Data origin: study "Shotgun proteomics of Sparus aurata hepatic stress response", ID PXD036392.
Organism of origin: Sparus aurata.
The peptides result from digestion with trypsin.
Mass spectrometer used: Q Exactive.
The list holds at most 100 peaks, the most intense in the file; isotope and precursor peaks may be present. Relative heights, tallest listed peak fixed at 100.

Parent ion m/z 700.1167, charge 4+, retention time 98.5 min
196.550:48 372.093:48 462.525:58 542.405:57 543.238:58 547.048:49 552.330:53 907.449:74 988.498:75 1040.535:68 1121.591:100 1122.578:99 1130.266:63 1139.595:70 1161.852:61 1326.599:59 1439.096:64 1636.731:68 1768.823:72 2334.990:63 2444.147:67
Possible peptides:
- AAVKPEEVSEVIMGHVLTAGHGQNPAR (60%)
- other (40%)
Fragment assignments: y9 at 907.449, b10 at 1040.535, y11 at 1121.591, b11-NH3 at 1122.578, b11 at 1139.595